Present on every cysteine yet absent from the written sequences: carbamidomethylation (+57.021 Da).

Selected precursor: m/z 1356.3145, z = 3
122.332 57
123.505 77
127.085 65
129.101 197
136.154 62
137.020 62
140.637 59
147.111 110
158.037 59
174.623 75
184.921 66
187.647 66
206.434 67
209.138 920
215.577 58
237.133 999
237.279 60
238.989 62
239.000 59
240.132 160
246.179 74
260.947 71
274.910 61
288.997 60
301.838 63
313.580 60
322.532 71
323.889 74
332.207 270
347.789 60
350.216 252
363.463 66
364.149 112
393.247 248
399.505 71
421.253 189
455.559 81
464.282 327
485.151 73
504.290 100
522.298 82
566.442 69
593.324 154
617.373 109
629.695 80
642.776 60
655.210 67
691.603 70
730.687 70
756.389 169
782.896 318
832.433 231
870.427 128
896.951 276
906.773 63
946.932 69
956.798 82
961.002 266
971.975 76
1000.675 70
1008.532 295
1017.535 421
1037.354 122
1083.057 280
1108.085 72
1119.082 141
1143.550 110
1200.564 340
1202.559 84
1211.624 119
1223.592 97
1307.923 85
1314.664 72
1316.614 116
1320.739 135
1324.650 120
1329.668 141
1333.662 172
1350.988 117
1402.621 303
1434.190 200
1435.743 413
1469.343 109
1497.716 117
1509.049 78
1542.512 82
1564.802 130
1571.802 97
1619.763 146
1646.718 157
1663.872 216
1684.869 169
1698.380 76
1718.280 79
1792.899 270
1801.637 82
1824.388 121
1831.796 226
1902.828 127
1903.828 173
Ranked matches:
#1 HVLATLGERLTEDEVEKLMAGQEDSN[Deamidated]GCINYEAFVK (high, 95%)
#2 HVLATLGERLTEDEVEKLMAGQ[Deamidated]EDSNGCINYEAFVK (very low, 5%)
These differ only in where the modification sits.
Chemical formula: C174H276N46O62S2
Calculated mass: 4065.9300 Da
Error: -2.0 ppm
Matched intensity: 66%
Bond coverage: 24 of 35
Species: Homo sapiens
Order not shown by the fragments: H1-V2, L6-E12, G21-Q22, E23-D24, S25-N26, C28-I29
Peak identities under the best match: 129.101 -> y1-H2O | 147.111 -> y1 | 209.138 -> a2 | 237.133 -> b2 | 246.179 -> y2 | 332.207 -> b3-H2O | 350.216 -> b3 | 364.149 -> int. YEA | 393.247 -> y3 | 421.253 -> b4 | 464.282 -> y4 | 504.290 -> b5-H2O | 522.298 -> b5 | 593.324 -> y5 | 617.373 -> b6-H2O | 756.389 -> y6 | 782.896 -> b14++ | 832.433 -> b15++ | 870.427 -> y7 | 896.951 -> b16++ | 961.002 -> b17++ | 1008.532 -> b18-H2O++ | 1017.535 -> b18++ | 1083.057 -> b19++ | 1143.550 -> y9 | 1200.564 -> y10 | 1202.559 -> y21++ | 1316.614 -> y23++ | 1320.739 -> b12 | 1324.650 -> b24-NH3++ | 1402.621 -> y12 | 1434.190 -> b26++ | 1435.743 -> b13 | 1564.802 -> b14 | 1646.718 -> y14 | 1663.872 -> b15 | 1792.899 -> b16 | 1831.796 -> y16 | 1902.828 -> y17 | 1903.828 -> y17 isotope

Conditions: Sample source (organism): Homo sapiens. The sample: clinical group: histologically normal; time: fetal; material: heart; extract: basic reversed-phase peptide fractionation; method: basic reversed-phase fractionation, LTQ Orbitrap Elite; fraction: 05. Digested with trypsin. Method used for fragmentation: HCD.